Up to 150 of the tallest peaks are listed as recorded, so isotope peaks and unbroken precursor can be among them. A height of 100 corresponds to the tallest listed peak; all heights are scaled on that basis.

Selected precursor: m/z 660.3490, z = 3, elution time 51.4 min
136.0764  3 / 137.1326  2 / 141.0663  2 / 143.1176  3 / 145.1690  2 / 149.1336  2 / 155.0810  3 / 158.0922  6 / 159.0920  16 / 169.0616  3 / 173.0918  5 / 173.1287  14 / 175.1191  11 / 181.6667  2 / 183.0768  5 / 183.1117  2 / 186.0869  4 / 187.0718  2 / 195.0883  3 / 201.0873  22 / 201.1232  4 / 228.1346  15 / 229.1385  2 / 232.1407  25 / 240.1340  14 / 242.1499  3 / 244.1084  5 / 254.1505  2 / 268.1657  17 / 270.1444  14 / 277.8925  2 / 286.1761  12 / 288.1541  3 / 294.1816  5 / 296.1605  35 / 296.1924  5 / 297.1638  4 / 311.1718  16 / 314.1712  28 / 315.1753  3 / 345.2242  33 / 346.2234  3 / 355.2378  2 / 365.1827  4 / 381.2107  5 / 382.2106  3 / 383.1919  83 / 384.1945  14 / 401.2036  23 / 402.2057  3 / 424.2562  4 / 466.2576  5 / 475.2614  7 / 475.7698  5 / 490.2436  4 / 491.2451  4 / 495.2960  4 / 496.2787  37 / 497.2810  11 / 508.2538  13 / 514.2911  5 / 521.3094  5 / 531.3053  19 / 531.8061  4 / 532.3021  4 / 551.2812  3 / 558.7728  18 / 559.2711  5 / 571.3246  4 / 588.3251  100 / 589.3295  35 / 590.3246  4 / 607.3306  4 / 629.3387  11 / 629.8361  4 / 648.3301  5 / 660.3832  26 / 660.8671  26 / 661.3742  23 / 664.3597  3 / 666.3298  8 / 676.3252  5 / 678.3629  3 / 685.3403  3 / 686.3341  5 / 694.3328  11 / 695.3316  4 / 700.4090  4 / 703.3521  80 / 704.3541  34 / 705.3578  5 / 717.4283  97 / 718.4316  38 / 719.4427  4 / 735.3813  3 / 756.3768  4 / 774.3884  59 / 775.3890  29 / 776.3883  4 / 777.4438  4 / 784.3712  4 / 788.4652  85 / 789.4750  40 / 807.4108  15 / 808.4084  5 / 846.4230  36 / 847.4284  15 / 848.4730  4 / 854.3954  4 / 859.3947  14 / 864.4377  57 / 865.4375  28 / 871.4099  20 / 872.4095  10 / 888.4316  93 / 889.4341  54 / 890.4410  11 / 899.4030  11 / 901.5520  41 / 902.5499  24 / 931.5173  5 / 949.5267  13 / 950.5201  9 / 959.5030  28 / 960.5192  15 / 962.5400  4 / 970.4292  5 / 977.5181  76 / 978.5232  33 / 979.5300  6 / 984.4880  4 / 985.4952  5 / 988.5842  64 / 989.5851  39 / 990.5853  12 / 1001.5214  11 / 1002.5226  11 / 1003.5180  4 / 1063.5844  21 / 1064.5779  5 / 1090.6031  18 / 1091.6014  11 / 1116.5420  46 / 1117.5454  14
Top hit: EALGHWLGLLNADGWIGR with an M+1 precursor, probable
Elemental formula: C91H136N26O24
Calculated monoisotopic mass: 1977.0221 Da
Share of listed intensity explained: 53%
Bonds covered: 15 of 17
Source protein: Mannosyl-oligosaccharide glucosidase (MOGS, Q13724)
Position in protein: 469-486
Measured neutral mass: 1978.025 Da (M+1 peak)
Stretches of unproven order: E1-A2, G4-H5
Peak identities: 175.12 -> y1 +R, 232.14 -> y2 +G, 345.22 -> y3 +I, 531.31 -> y4 +W, 588.33 -> y5 +G, 703.35 -> y6 +D, 774.39 -> y7 +A, 888.43 -> y8 +N, 1001.52 -> y9 +L, 201.09 -> b2 +EA, 314.17 -> b3 +L, 508.25 -> b5 +GH, 694.33 -> b6 +W, 807.41 -> b7 +L, 864.44 -> b8 +G, 977.52 -> b9 +L, 1090.60 -> b10 +L, 158.09 -> y1-17, 685.34 -> y6-18, 756.38 -> y7-18, 871.41 -> y8-17, 984.49 -> y9-17, 183.08 -> b2-18, 296.16 -> b3-18, 490.24 -> b5-18, 676.33 -> b6-18, 846.42 -> b8-18, 959.50 -> b9-18, 629.34 -> b12-18^2, 173.09 -> a2, 286.18 -> a3, 949.53 -> a9, 186.09 -> int(NA), 187.07 -> int(AD), 195.09 -> int(GH), 228.13 -> int(LN), 242.15 -> int(ALG), 244.11 -> int(GW), 159.09 -> imm. W, 229.14 -> int(LN) 13C, 297.16 -> b3-18 13C, 315.18 -> b3 13C, 589.33 -> y5 13C, 629.84 -> b12-18^2 13C, 695.33 -> b6 13C, 704.35 -> y6 13C, 705.36 -> y6 13C2, 775.39 -> y7 13C, 776.39 -> y7 13C2, 808.41 -> b7 13C, 847.43 -> b8-18 13C, 865.44 -> b8 13C, 872.41 -> y8-17 13C, 889.43 -> y8 13C, 890.44 -> y8 13C2, 978.52 -> b9 13C, 979.53 -> b9 13C2, 985.50 -> y9-17 13C, 1002.52 -> y9 13C, 1003.52 -> y9 13C2, 1091.60 -> b10 13C

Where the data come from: Origin (species): Homo sapiens. The fragments were produced by HCD.